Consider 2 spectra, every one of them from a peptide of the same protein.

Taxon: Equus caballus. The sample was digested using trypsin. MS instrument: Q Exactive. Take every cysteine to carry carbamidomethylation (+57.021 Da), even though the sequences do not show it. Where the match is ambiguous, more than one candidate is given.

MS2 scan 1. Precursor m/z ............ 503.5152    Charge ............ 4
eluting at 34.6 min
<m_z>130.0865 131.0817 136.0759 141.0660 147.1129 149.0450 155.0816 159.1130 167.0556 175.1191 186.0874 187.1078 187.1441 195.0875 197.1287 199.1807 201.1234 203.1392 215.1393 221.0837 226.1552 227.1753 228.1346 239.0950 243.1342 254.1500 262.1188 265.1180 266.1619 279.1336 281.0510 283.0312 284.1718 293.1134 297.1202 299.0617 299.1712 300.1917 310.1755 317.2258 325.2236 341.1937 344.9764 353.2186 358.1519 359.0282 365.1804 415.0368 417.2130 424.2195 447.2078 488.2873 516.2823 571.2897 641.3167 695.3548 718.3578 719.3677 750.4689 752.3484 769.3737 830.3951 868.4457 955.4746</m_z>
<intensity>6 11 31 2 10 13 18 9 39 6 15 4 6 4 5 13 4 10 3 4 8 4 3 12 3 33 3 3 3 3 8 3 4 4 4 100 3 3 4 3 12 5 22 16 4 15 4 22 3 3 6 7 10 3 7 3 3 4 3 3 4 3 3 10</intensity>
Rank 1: PGVVYEGQLISVQHYGHK
Confidence in the match: 0.99
Could also be: none
Marked peaks:
y1: 147.1129
y2: 284.1718
y3: 341.1937
y5: 641.3167
y6: 769.3737
y7: 868.4457
y8: 955.4746
b2: 155.0816
b3: 254.1500
b4: 353.2186
b5: 516.2823
y1-NH3: 130.0865
y2-H2O: 266.1619
y6-NH3: 752.3484
a3: 226.1552
a4: 325.2236
a5: 488.2873
int. GQL: 299.1712
int. ISV: 300.1917
int. HYG: 358.1519
immonium Y: 136.0759

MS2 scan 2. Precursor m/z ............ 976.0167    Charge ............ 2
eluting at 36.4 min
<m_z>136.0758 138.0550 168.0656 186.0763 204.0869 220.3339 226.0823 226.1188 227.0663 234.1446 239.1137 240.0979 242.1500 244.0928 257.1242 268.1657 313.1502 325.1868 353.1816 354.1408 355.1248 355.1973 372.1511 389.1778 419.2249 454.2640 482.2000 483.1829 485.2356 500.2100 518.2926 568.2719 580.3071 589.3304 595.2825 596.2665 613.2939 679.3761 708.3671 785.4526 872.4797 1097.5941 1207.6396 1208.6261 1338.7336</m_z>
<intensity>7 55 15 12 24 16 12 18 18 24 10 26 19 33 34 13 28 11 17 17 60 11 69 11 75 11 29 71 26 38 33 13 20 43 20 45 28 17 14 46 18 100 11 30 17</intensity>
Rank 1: QDQQIIQPQSPVAVGQSK
Confidence in the match: 0.99
Could also be: none
Marked peaks:
y2: 234.1446
y4: 419.2249
y5: 518.2926
y6: 589.3304
y8: 785.4526
y9: 872.4797
y11: 1097.5941
y13: 1338.7336
b2: 244.0928
b3: 372.1511
b4: 500.2100
b5: 613.2939
y12-H2O: 1207.6396
y12-NH3: 1208.6261
b2-H2O: 226.0823
b2-NH3: 227.0663
b3-H2O: 354.1408
b3-NH3: 355.1248
b4-H2O: 482.2000
b4-NH3: 483.1829
b5-H2O: 595.2825
b5-NH3: 596.2665
b6-H2O: 708.3671
int. QP: 226.1188
int. QI: 242.1500
int. QQ: 257.1242
int. PVA: 268.1657
int. PQS: 313.1502
int. SPVA: 355.1973
int. DQQI: 485.2356
int. PQSPVA: 580.3071

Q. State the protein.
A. Fibronectin (FN1, Q28377).